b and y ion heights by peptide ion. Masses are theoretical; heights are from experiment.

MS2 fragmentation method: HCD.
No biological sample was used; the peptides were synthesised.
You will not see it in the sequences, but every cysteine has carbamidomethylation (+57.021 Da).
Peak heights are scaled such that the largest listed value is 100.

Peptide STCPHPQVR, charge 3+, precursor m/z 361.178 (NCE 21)
175.119;47 <y1+>
189.087;16 <b2+>
318.682;100 <y5++>
367.209;77 <y6++>
447.224;59 <y7++>
499.299;24 <y4+>
733.410;13 <y6+>

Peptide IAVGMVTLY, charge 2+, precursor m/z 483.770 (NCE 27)
182.081;100 <y1+>
185.128;11 <b2+>
295.165;23 <y2+>
396.213;5 <y3+>
472.259;9 <b5+>
571.327;9 <b6+>
672.375;15 <b7+>
785.459;8 <b8+>

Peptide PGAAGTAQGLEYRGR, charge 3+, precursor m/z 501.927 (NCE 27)
155.081;20 <b2+>
175.119;2 <y1+>
226.119;19 <b3+>
232.140;1 <y2+>
276.156;5 <y4++>
297.156;11 <b4+>
340.677;1 <y5++>
354.177;1 <b5+>
397.219;1 <y6++>
425.730;2 <y7++>
455.225;1 <b6+>
489.759;2 <y8++>
525.278;6 <y9++>
526.262;1 <b7+>
551.305;1 <y4+>
575.802;9 <y10++>
604.313;49 <y11++>
639.831;40 <y12++>
654.321;1 <b8+>
665.331;1 <b14++>
675.350;42 <y13++>
703.860;100 <y14++>
953.469;1 <b11+>

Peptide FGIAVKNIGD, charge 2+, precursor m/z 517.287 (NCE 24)
134.045;19 <y1+>
191.066;31 <y2+>
205.097;27 <b2+>
304.150;3 <y3+>
318.181;41 <b3+>
358.701;1 <y7++>
389.218;27 <b4+>
415.243;22 <y8++>
418.193;4 <y4+>
443.753;1 <y9++>
450.769;11 <b9++>
488.287;12 <b5+>
546.288;39 <y5+>
616.382;2 <b6+>
645.357;57 <y6+>
716.394;100 <y7+>
730.425;9 <b7+>
829.478;20 <y8+>
843.509;20 <b8+>
886.499;24 <y9+>
900.530;7 <b9+>

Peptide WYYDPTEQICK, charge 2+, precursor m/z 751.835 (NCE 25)
147.113;6 <y1+>
307.143;17 <y2+>
350.150;67 <b2+>
420.228;7 <y3+>
438.218;11 <y7++>
495.732;1 <y8++>
513.213;11 <b3+>
548.286;8 <y4+>
577.263;2 <y9++>
628.240;16 <b4+>
658.795;2 <y10++>
677.329;5 <y5+>
725.293;1 <b5+>
778.376;5 <y6+>
826.341;1 <b6+>
875.429;95 <y7+>
955.383;1 <b7+>
990.456;42 <y8+>
1083.442;2 <b8+>
1153.519;100 <y9+>
1196.526;2 <b9+>
1316.583;15 <y10+>
1356.557;1 <b10+>

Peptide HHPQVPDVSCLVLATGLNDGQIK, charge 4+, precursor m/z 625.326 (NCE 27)
147.113;9 <y1+>
250.622;20 <b4++>
260.197;6 <y2+>
275.125;23 <b2+>
300.156;31 <b5++>
333.167;2 <b9+++>
337.677;2 <y6++>
348.682;2 <b6++>
388.255;1 <y3+>
406.196;9 <b7++>
422.730;2 <y8++>
424.205;10 <b11+++>
445.277;15 <y4+>
455.730;14 <b8++>
457.228;22 <b12+++>
473.254;19 <y9++>
494.922;13 <b13+++>
499.246;7 <b9++>
500.236;28 <b4+>
508.772;8 <y10++>
518.601;6 <b14+++>
552.284;2 <b15+++>
560.304;11 <y5+>
579.261;44 <b10++>
599.305;59 <b5+>
635.803;84 <b11++>
674.347;38 <y6+>
685.338;100 <b12++>
685.342;100 <b19+++>
741.880;26 <b13++>
777.398;18 <b14++>
787.431;21 <y7+>
811.385;5 <b7+>
827.922;2 <b15++>
844.452;57 <y8+>
844.456;57 <y16++>
856.433;5 <b16++>
910.453;5 <b8+>
945.500;46 <y9+>
950.496;3 <y18++>
997.485;2 <b9+>
1016.537;33 <y10+>
1129.621;21 <y11+>
1157.516;2 <b10+>
1228.690;2 <y12+>
1270.600;2 <b11+>

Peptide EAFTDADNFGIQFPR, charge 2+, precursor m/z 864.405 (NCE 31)
175.119;11 <y1+>
201.087;51 <b2+>
272.172;68 <y2+>
348.155;15 <b3+>
419.240;54 <y3+>
449.203;6 <b4+>
547.299;58 <y4+>
564.230;5 <b5+>
635.267;3 <b6+>
660.383;20 <y5+>
717.404;100 <y6+>
750.294;3 <b7+>
764.365;2 <y13++>
864.473;65 <y7+>
978.516;67 <y8+>
1011.405;2 <b9+>
1068.427;2 <b10+>
1093.542;74 <y9+>
1164.580;60 <y10+>
1279.607;68 <y11+>
1380.654;54 <y12+>
1527.723;8 <y13+>

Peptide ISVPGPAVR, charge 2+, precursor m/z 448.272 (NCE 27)
175.119;1 <y1+>
201.123;11 <b2+>
221.642;2 <y4++>
250.153;1 <y5++>
274.187;1 <y2+>
298.679;46 <y6++>
300.192;1 <b3+>
345.224;1 <y3+>
348.214;9 <y7++>
397.245;1 <b4+>
442.277;4 <y4+>
499.299;7 <y5+>
596.352;100 <y6+>
695.420;5 <y7+>
782.452;7 <y8+>

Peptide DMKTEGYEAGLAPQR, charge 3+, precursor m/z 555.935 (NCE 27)
175.119;28 <y1+>
200.619;15 <y3++>
236.137;10 <y4++>
247.075;7 <b2+>
303.178;3 <y2+>
356.709;5 <y7++>
375.170;3 <b3+>
400.230;100 <y3+>
471.267;86 <y4+>
477.697;14 <b8++>
513.216;4 <b9++>
531.272;4 <y10++>
541.727;10 <b10++>
584.352;30 <y5+>
641.373;81 <y6+>
710.365;4 <y13++>
712.410;43 <y7+>
825.345;20 <b7+>
841.453;8 <y8+>
954.387;21 <b8+>
1025.424;4 <b9+>
1082.446;20 <b10+>

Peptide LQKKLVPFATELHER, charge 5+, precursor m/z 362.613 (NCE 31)
175.119;48 <y1+>
221.114;35 <y3++>
242.150;24 <b2+>
277.656;29 <y4++>
304.162;44 <y2+>
306.216;2 <b5++>
342.177;13 <y5++>
355.750;67 <b6++>
370.245;2 <b3+>
392.701;60 <y6++>
404.276;14 <b7++>
428.220;32 <y7++>
441.220;100 <y3+>
477.810;3 <b8++>
498.340;3 <b4+>
513.329;7 <b9++>
554.305;94 <y4+>
611.424;7 <b5+>
683.347;46 <y5+>
710.492;5 <b6+>
784.395;14 <y6+>
855.432;3 <y7+>

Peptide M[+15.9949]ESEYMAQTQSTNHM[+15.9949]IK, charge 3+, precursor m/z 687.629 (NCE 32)
147.113;71 <y1+>
277.085;100 <b2+>
364.117;33 <b3+>
407.232;28 <y3+>
493.160;27 <b4+>
538.264;26 <y9++>
637.812;74 <y11++>
703.332;45 <y12++>
759.382;27 <y6+>
846.414;85 <y7+>
892.901;44 <y15++>
974.472;64 <y8+>
1075.520;82 <y9+>
1274.616;41 <y11+>
1654.647;25 <b14+>

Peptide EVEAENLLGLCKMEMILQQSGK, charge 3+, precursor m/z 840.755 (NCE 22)
147.113;3 <y1+>
204.134;9 <y2+>
229.118;34 <b2+>
291.166;12 <y3+>
330.687;2 <y6++>
358.161;13 <b3+>
387.229;5 <y7++>
419.225;15 <y4+>
429.198;5 <b4+>
452.750;5 <y8++>
517.271;3 <y9++>
547.283;28 <y5+>
558.241;6 <b5+>
646.839;13 <y11++>
660.367;46 <y6+>
672.284;2 <b6+>
678.845;3 <b12++>
726.854;31 <y12++>
744.365;4 <b13++>
773.452;26 <y7+>
783.396;15 <y13++>
785.368;11 <b7+>
808.887;12 <b14++>
811.907;100 <y14++>
868.449;61 <y15++>
874.407;7 <b15++>
898.452;8 <b8+>
904.492;26 <y8+>
924.991;19 <y16++>
930.949;6 <b16++>
955.473;2 <b9+>
982.012;44 <y17++>
987.491;3 <b17++>
1033.535;18 <y9+>
1046.534;35 <y18++>
1051.520;5 <b18++>
1068.557;3 <b10+>
1082.052;44 <y19++>
1146.573;73 <y20++>
1164.575;6 <y10+>
1228.588;2 <b11+>

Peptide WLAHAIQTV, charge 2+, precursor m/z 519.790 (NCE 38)
110.071;60 <imm H>
118.086;77 <y1+>
219.134;87 <y2+>
254.637;5 <b4++>
300.171;17 <b2+>
346.698;11 <b6++>
371.208;7 <b3+>
508.267;38 <b4+>
579.304;100 <b5+>
692.388;52 <b6+>
820.446;13 <b7+>
921.494;5 <b8+>

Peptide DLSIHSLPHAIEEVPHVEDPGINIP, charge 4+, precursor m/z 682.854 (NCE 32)
116.071;100 <y1+>
229.118;20 <b2+>
229.155;9 <y2+>
316.150;8 <b3+>
500.764;20 <b9++>
536.283;23 <b10++>
566.293;8 <b5+>
592.641;7 <b16+++>
592.825;10 <b11++>
653.325;7 <b6+>
657.346;8 <b12++>
668.678;6 <b18+++>
707.020;37 <b19+++>
721.867;12 <b13++>
739.371;7 <b20+++>
758.378;62 <b21+++>
766.409;7 <b7+>
771.402;10 <b14++>
796.073;5 <b22+++>
834.087;8 <b23+++>
834.099;8 <y23+++>
888.457;11 <b16++>
937.992;6 <b17++>
1002.513;6 <b18++>
1060.026;22 <b19++>
1137.063;27 <b21++>
1193.605;7 <b22++>
1250.627;6 <b23++>
1250.645;6 <y23++>